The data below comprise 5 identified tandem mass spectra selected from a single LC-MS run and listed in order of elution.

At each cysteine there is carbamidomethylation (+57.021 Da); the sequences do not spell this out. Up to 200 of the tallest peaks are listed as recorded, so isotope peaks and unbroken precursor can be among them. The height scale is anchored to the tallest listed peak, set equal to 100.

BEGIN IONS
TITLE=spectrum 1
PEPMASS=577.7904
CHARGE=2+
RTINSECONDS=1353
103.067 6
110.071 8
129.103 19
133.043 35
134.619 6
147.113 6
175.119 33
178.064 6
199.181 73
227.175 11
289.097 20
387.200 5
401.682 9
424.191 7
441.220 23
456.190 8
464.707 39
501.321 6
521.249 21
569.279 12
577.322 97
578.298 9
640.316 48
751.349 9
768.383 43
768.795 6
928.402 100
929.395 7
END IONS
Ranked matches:
* LLCQAQHER (very strong)
Modified residues: only the fixed ones; Protein: Peroxisomal succinyl-coenzyme A thioesterase (ACOT4, Q8N9L9); Species: Homo sapiens; Neutral mass: 1153.566 Da; Order not shown by the fragments: H7-E8
Peaks accounted for: immonium H = 110.07, immonium C(cam) = 133.04, y1 = 175.12, a2 = 199.18, b2 = 227.18, internal CQ = 289.10, b3 = 387.20, y3-NH3 = 424.19, y3 = 441.22, y7-NH3^2 = 456.19, y7^2 = 464.71, y8^2 = 521.25, y4 = 569.28, y5 = 640.32, y6-NH3 = 751.35, y6 = 768.38, y7 = 928.40

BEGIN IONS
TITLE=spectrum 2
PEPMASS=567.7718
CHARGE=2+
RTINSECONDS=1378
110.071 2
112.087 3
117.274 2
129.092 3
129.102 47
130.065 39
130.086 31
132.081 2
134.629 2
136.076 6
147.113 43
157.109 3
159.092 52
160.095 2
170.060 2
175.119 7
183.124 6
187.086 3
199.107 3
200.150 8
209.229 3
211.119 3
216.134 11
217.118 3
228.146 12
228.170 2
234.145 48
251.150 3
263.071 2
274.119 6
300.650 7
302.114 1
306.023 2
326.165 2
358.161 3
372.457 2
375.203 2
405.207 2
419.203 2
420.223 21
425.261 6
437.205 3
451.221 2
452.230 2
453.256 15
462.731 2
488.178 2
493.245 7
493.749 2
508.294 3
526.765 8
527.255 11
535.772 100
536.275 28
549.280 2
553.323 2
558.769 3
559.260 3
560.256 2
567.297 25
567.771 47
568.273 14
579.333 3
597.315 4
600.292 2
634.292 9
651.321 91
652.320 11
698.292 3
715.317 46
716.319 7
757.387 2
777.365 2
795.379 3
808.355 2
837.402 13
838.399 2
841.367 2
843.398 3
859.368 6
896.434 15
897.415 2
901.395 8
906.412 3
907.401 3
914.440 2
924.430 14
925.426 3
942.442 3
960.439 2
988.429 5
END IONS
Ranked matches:
* RAPQM(ox)DWSK (very strong)
Modified residues: oxidation on M5; Protein: Na(+)/H(+) exchange regulatory cofactor NHE-RF1 (NHERF1, O14745); Species: Homo sapiens; Neutral mass: 1133.529 Da; Order not shown by the fragments: R1-A2, P3-Q4
Peaks accounted for: immonium R-NH3 = 112.09, y1-H2O = 129.10, y1-NH3 = 130.09, y1 = 147.11, immonium W = 159.09, immonium W 13C = 160.10, a2 = 200.15, b2-NH3 = 211.12, y2-H2O = 216.13, y2-NH3 = 217.12, b2 = 228.15, y2 = 234.15, internal M(ox)D = 263.07, internal WS = 274.12, b5^2 = 300.65, internal DW = 302.11, b6^2 = 358.16, y3 = 420.22, a4 = 425.26, b4 = 453.26, internal PQM(ox)D = 488.18, parent-CH4SO^2 = 535.77, parent-CH4SO^2 13C = 536.28, parent-H2O^2 = 558.77, parent-NH3^2 = 559.26, parent^2 = 567.77, parent^2 13C = 568.27, b5 = 600.29, b6-CH4SO = 651.32, b6-CH4SO 13C = 652.32, b6-NH3 = 698.29, b6 = 715.32, b6 13C = 716.32, b7-CH4SO = 837.40, b7-CH4SO 13C = 838.40, y7-CH4SO = 843.40, b7 = 901.40, y7 = 907.40, y8-CH4SO = 914.44, b8-CH4SO = 924.43, b8-CH4SO 13C = 925.43, a8 = 960.44, b8 = 988.43

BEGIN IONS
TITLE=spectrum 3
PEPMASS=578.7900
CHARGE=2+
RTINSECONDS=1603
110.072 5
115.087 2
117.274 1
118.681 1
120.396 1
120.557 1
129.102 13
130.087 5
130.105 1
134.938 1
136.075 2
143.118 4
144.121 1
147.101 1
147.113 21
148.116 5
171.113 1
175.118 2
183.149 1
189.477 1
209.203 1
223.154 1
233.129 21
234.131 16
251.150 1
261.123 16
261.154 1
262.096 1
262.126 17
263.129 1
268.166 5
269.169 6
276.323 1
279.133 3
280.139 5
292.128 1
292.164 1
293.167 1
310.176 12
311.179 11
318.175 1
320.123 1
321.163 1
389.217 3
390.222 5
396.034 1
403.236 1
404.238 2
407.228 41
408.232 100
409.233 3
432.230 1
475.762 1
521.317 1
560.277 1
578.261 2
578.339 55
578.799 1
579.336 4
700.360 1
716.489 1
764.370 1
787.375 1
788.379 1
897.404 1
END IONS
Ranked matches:
* AAHLM(ox)DLAGNK (strong)
Modified residues: oxidation on M5; Protein: Acyl-CoA dehydrogenase family member 10 (ACAD10, Q6JQN1); Species: Homo sapiens; Neutral mass: 1155.565 Da; Order not shown by the fragments: A1-H3, M5-L7
Peaks accounted for: immonium H = 110.07, a2 = 115.09, y1-H2O = 129.10, y1-NH3 = 130.09, y1-H2O 13C = 130.11, y1 = 147.11, y1 13C = 148.12, y2 = 261.15, b3-H2O = 262.13, b3-H2O 13C = 263.13, b3 = 280.14, y3 = 318.18, y4 = 389.22, y7-CH4SO = 700.36, y7 = 764.37

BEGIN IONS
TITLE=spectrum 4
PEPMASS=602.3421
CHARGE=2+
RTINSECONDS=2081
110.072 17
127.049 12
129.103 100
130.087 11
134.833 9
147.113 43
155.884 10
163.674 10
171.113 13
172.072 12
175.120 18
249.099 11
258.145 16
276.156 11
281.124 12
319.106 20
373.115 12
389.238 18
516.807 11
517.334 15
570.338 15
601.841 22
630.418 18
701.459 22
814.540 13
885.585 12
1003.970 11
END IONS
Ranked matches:
* GNM(ox)ALAIKLEK (very strong)
Modified residues: oxidation on M3; Protein: Hydroxysteroid dehydrogenase-like protein 2 (HSDL2, Q6YN16); Species: Homo sapiens; Neutral mass: 1202.670 Da; Order not shown by the fragments: G1-N2
Peaks accounted for: y1-H2O = 129.10, y1-NH3 = 130.09, y1 = 147.11, b2 = 172.07, y2-H2O = 258.15, y2 = 276.16, b3 = 319.11, b4-NH3 = 373.12, y3 = 389.24, y9^2 = 516.81, y4 = 517.33, y5 = 630.42, y6 = 701.46, y7 = 814.54, y8 = 885.59

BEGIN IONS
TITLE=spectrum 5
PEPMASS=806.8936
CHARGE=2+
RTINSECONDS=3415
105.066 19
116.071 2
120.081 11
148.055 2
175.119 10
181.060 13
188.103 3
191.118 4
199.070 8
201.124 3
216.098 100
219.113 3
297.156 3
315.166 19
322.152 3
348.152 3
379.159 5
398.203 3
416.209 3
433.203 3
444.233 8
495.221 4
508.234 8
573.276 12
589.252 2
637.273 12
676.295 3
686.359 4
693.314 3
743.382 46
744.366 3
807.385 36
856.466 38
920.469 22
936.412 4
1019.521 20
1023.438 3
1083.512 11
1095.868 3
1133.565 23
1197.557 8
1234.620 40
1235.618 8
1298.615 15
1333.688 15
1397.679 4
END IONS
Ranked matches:
* SQVTNYLGIEWM(ox)R (very strong)
Modified residues: oxidation on M12; Protein: Glycine amidinotransferase, mitochondrial (GATM, P50440); Species: Homo sapiens; Neutral mass: 1611.773 Da; Order not shown by the fragments: S1-Q2, L7-I9
Peaks accounted for: y1 = 175.12, a2 = 188.10, b2-NH3 = 199.07, internal VT = 201.12, b2 = 216.10, b3-H2O = 297.16, b3 = 315.17, y2 = 322.15, internal TNY = 379.16, b4-H2O = 398.20, b4 = 416.21, y3-CH4SO = 444.23, y3 = 508.23, y4-CH4SO = 573.28, y4 = 637.27, b6-NH3 = 676.30, y5-CH4SO = 686.36, b6 = 693.31, y6-CH4SO = 743.38, y7-CH4SO = 856.47, y7 = 920.47, y8-CH4SO = 1019.52, y8 = 1083.51, y9-CH4SO = 1133.57, y9 = 1197.56, y10-CH4SO = 1234.62, y10-CH4SO 13C = 1235.62, y10 = 1298.62, y11-CH4SO = 1333.69, y11 = 1397.68

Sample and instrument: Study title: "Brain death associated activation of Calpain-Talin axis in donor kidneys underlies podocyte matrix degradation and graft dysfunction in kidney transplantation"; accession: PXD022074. Sample from Homo sapiens. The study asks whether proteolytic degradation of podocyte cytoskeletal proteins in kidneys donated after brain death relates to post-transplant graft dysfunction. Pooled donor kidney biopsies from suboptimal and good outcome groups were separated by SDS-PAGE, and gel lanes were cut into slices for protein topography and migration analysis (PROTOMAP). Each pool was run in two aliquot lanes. The sample: run type: fraction series; material: kidney cortex biopsy, pooled; fraction: gel slice 14. For digestion, trypsin was used. Data were collected on Q Exactive HF.